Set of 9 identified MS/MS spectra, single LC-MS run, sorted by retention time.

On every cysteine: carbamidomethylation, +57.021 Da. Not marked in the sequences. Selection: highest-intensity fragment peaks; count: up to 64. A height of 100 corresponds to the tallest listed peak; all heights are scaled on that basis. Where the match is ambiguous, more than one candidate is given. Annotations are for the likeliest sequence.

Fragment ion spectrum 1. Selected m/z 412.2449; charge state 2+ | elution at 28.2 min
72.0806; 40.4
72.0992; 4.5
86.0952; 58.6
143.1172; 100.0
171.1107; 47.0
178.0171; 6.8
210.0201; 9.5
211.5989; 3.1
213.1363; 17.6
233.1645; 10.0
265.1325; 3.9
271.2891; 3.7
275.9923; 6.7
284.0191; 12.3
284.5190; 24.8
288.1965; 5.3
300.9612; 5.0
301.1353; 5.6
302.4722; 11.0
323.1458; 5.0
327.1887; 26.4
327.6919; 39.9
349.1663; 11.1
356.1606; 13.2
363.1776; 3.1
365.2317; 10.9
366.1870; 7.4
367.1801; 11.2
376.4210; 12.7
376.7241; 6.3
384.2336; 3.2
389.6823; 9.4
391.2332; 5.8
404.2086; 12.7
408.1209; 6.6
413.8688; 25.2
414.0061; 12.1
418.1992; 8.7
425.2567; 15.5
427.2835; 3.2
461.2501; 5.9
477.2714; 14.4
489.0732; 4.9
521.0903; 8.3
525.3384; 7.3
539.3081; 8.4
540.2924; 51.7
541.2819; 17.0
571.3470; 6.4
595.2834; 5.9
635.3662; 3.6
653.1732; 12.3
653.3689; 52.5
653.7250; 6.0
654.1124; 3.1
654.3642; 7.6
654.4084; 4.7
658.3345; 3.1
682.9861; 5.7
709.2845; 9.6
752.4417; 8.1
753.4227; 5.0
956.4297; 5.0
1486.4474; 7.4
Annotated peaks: 72.08 Imm-V, 86.10 Imm-L/I, 143.12 a2, 171.11 b2, 327.19 y5^2, 376.72 y6^2, 425.26 y3, 540.29 y4, 635.37 y5-H2O, 653.37 y5, 752.44 y6
Top candidate: AVIDHLR (confident, 98%)
Calculated mass: 822.4712 Da
Intensity explained: 46%
Bond coverage: 4 of 6
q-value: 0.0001
Organism: Haloferax mediterranei

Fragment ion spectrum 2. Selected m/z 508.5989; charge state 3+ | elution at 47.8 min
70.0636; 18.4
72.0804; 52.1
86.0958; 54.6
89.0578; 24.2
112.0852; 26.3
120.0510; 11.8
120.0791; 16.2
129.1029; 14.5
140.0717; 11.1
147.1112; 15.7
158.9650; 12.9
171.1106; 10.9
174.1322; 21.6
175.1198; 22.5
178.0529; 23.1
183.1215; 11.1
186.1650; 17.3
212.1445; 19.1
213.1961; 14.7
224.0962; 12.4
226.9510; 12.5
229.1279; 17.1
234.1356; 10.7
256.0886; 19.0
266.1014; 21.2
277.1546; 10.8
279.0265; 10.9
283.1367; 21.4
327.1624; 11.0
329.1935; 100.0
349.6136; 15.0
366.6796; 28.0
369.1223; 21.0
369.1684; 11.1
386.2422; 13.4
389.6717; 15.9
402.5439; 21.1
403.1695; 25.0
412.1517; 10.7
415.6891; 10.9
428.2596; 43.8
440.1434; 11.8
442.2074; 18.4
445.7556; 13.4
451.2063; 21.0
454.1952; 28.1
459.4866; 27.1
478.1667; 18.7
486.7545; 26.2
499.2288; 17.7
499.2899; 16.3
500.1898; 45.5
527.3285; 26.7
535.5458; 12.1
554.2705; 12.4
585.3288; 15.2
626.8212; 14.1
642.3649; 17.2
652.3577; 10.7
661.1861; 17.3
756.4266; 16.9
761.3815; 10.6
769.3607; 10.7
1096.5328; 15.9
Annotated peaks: 70.06 Imm-P, 72.08 Imm-V, 86.10 Imm-L/I, 175.12 y1, 329.19 y3, 428.26 y4, 499.23 b9^2, 527.33 y5, 642.36 y6, 769.36 b7, 1096.53 b10
Top candidate: TNHTVTDLDVVPGR (fairly confident, 90%)
Calculated mass: 1522.7740 Da
Intensity explained: 30%
Bond coverage: 6 of 13
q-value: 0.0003
Organism: Haloferax mediterranei

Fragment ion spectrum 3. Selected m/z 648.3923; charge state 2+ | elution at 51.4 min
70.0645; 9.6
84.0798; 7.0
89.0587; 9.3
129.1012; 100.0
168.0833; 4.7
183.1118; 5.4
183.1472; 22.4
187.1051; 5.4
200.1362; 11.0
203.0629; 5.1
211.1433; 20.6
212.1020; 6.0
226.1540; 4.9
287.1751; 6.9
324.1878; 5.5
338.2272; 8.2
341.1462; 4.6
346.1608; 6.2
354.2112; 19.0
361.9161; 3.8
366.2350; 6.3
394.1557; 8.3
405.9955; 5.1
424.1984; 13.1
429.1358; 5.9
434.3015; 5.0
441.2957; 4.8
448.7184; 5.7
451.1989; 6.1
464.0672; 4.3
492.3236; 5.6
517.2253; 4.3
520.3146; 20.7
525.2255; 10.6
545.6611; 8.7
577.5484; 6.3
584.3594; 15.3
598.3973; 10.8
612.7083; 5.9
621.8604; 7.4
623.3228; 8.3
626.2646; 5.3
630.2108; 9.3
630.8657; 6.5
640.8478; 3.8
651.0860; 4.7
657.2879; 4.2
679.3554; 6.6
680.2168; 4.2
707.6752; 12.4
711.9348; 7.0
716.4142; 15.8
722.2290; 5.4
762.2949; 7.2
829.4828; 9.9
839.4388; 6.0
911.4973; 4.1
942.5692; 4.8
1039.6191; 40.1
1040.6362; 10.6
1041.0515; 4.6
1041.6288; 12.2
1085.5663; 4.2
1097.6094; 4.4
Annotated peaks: 70.06 Imm-P, 84.08 Imm-K-NH3, 354.21 b4, 520.31 y9^2, 584.36 y10^2, 829.48 y7, 942.57 y8, 1039.62 y9
Top candidate: GAKPILSVQNLR (fairly confident, 90%)
Calculated mass: 1294.7721 Da
Intensity explained: 20%
Bond coverage: 4 of 11
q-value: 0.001
Organism: Haloferax mediterranei

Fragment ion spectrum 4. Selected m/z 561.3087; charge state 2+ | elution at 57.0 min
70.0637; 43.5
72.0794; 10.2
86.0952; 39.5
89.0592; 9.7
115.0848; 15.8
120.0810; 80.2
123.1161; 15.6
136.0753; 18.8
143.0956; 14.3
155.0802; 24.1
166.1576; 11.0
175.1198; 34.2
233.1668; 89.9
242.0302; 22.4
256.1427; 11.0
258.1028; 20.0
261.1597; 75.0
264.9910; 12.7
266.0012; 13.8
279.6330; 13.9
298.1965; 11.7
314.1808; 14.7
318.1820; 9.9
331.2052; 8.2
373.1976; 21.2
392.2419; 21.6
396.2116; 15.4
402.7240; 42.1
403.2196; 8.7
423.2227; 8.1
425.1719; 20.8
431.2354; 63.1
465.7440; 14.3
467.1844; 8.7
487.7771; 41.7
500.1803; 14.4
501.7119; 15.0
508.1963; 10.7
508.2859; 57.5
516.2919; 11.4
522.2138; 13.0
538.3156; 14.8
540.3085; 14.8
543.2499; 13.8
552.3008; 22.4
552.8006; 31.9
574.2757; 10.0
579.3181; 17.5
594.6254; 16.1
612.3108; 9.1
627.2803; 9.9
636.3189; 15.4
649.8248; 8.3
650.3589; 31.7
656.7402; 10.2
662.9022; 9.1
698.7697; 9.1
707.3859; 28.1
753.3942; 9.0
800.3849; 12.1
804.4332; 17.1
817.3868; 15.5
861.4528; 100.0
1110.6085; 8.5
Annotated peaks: 70.06 Imm-P, 86.10 Imm-L/I, 120.08 Imm-F, 136.08 Imm-Y, 155.08 internal GP, 175.12 y1, 233.17 a2, 261.16 b2, 318.18 b3, 402.72 y8^2, 431.24 y9^2, 487.78 y10^2, 508.29 y4, 552.30 precursor-H2O^2, 552.80 precursor-NH3^2, 579.32 y5, 650.36 y6, 707.39 y7, 804.43 y8, 861.45 y9
Top candidate: FLGPGAAGIYR (confident, 99%)
Calculated mass: 1120.6029 Da
Intensity explained: 60%
Bond coverage: 8 of 10
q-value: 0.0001
Organism: Haloferax mediterranei

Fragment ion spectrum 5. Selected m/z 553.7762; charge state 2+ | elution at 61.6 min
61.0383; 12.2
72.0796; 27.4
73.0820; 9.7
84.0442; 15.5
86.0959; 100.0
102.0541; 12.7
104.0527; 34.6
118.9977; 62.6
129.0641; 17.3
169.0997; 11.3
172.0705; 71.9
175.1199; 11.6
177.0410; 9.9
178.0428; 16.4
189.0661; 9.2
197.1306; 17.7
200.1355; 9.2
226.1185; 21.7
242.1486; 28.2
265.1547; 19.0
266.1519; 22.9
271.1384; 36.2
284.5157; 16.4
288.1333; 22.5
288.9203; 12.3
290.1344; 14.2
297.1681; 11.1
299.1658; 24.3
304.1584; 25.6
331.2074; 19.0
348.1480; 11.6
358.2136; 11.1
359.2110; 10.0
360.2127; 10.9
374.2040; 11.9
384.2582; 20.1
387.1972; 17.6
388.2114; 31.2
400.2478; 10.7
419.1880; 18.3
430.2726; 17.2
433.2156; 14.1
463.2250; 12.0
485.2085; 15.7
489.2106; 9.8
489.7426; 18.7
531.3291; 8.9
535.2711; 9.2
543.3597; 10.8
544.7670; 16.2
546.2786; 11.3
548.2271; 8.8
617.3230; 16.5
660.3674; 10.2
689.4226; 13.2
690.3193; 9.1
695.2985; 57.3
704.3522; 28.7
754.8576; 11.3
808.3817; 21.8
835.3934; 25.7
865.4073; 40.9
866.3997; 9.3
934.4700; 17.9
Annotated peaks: 84.04 Imm-E-H2O, 86.10 Imm-L/I, 102.05 Imm-E, 129.06 b2, 175.12 y1, 242.15 b3, 299.17 b4, 304.16 y2, 348.15 y5^2, 419.19 y3, 489.74 y8^2, 544.77 precursor-H2O^2, 548.23 y4, 695.30 y5, 808.38 y6, 865.41 y7
Top candidate: GALGLFEDER (confident, 99%)
Calculated mass: 1105.5404 Da
Intensity explained: 33%
Bond coverage: 8 of 9
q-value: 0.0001
Organism: Haloferax mediterranei

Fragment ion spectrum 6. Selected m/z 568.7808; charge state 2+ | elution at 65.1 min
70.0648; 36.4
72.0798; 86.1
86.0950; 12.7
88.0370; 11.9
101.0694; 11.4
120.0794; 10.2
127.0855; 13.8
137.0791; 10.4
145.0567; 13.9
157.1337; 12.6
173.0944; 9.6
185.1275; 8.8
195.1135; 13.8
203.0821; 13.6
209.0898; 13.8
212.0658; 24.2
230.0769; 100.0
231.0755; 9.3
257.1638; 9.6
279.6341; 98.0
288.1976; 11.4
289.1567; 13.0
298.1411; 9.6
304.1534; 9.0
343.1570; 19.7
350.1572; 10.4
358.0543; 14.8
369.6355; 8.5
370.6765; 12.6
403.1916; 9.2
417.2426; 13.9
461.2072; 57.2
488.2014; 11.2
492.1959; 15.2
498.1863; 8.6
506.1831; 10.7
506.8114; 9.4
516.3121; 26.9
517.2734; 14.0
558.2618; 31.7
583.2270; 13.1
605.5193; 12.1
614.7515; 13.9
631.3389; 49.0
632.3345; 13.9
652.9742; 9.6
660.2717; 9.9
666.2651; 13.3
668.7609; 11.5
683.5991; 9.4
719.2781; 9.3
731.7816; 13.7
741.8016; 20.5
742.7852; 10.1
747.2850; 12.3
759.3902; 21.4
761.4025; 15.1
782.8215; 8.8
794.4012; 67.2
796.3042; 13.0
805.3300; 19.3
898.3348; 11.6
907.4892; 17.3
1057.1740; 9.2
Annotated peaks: 72.08 Imm-V, 86.10 Imm-L/I, 212.07 b2-H2O, 230.08 b2, 343.16 b3, 417.24 y3, 516.31 y4, 631.34 y5, 794.40 y6, 907.49 y7
Top candidate: DNLYDVLER (confident, 99%)
Calculated mass: 1135.5510 Da
Intensity explained: 34%
Bond coverage: 5 of 8
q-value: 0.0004

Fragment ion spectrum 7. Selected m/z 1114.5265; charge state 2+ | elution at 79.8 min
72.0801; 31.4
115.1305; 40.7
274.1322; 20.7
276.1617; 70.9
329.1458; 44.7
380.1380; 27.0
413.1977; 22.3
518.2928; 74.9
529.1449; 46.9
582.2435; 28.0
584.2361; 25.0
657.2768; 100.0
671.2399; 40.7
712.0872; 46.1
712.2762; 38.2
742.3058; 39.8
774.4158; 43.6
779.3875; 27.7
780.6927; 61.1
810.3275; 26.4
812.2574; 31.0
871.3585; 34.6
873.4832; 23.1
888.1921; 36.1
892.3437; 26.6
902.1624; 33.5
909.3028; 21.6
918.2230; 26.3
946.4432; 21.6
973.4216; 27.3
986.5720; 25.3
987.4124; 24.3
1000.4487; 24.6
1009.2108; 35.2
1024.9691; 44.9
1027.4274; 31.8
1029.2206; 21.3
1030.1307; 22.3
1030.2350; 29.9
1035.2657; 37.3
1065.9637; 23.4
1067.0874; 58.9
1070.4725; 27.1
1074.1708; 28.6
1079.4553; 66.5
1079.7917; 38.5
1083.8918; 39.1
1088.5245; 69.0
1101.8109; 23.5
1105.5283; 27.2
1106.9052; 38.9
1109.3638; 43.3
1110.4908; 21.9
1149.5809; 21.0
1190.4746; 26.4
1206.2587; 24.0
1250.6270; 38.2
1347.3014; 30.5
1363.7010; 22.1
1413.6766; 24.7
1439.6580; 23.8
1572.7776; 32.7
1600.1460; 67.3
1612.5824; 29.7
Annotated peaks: 72.08 Imm-V, 276.16 y2, 329.15 b3, 518.29 y4, 657.28 b7, 774.42 y6, 873.48 y7, 1079.46 b11, 1105.53 precursor-H2O^2, 1149.58 y9, 1190.47 b12-H2O, 1250.63 y10, 1413.68 y11
Top candidate: VNDVGGDSAYTEFVQQELTR (fairly confident, 90%)
Calculated mass: 2227.0393 Da
Intensity explained: 26%
Bond coverage: 9 of 19
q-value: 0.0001
Organism: Haloferax mediterranei

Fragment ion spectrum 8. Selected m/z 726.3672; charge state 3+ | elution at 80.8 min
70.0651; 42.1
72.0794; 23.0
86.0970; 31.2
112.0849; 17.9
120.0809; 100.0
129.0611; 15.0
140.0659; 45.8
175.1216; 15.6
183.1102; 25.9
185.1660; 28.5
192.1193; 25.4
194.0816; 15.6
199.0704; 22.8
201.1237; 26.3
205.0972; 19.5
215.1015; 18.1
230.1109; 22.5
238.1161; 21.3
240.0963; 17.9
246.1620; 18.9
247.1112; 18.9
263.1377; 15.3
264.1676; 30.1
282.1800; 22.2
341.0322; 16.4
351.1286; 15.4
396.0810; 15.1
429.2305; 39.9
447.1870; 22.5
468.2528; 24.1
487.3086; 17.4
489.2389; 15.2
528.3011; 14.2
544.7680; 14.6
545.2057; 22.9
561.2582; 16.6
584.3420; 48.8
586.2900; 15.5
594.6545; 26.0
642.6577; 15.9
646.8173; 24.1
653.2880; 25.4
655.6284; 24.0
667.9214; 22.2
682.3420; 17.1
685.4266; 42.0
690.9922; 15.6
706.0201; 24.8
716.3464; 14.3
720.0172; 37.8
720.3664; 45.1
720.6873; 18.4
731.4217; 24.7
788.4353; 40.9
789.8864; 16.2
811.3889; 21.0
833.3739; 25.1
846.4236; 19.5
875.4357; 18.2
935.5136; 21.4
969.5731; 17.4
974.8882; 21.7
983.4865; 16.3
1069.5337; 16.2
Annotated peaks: 70.07 Imm-P, 72.08 Imm-V, 86.10 Imm-L/I, 112.08 Imm-R-NH3, 120.08 Imm-F, 175.12 y1, 183.11 b2-H2O, 201.12 b2, 205.10 internal FG, 230.11 internal TQ, 264.17 y5^2, 282.18 b3-H2O, 429.23 b4, 468.25 y9^2, 528.30 b5, 584.34 y6, 646.82 y13^2, 682.34 y14^2, 720.37 precursor-H2O^3, 720.69 precursor-NH3^3, 731.42 y7, 788.44 y8, 935.51 y9
Top candidate: VTVEVGTQANDGAFGFGPAAIR (fairly confident, 90%)
Calculated mass: 2176.0913 Da
Intensity explained: 45%
Bond coverage: 11 of 21
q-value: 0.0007
Organism: Haloferax mediterranei

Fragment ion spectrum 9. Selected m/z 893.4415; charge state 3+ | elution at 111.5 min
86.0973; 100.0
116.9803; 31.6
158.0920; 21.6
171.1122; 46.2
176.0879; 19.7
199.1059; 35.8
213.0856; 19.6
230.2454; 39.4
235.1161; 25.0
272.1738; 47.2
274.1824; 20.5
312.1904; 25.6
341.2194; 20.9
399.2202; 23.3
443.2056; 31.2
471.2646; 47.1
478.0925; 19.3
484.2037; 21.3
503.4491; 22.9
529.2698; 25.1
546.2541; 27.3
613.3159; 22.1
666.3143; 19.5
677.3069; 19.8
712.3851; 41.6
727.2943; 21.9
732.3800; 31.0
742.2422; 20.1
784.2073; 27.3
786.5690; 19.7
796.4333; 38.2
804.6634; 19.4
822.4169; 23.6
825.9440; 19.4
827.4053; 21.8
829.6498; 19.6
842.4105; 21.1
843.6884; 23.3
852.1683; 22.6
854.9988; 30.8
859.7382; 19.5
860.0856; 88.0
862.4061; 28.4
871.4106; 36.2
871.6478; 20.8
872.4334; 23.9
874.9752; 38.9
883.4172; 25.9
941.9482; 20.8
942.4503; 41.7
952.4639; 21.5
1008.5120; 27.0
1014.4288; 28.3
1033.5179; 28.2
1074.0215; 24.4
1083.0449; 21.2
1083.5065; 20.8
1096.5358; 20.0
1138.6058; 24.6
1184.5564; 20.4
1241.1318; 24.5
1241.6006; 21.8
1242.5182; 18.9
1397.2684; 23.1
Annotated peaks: 86.10 Imm-L/I, 158.09 y1-NH3, 171.11 a2, 199.11 b2, 272.17 y2, 312.19 b3, 399.22 b4, 471.26 y4, 613.32 b6, 712.39 b7, 796.43 y7, 827.41 y22^3, 941.95 b17^2, 942.45 b17^2 isotope, 1008.51 y9, 1033.52 y18^2, 1074.02 y19-H2O^2, 1083.04 y19^2
Top candidate: TPLSDVVLDM[Oxidation]VAEHFPDPLDAQPR (fairly confident, 90%)
Calculated mass: 2677.3058 Da
Intensity explained: 35%
Bond coverage: 10 of 23
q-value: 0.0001
Organism: Haloferax mediterranei

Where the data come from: The sample was sourced from Haloferax mediterranei ATCC 33500. Sample conditions: strain: R-4 (ATCC 33500); material: membrane fraction (detergent micelles); genotype: wild type; treatment: anaerobic with 50 mM nitrate (denitrifying); time: 6 days anaerobic incubation; medium: 20% salt water with 0.5% yeast extract; extract: Triton X-100 solubilised membrane proteins; method: reversed-phase peptide LC, positive ESI QTOF, Auto MS/MS. Enzyme used for proteolysis: trypsin. Fragmented using CID.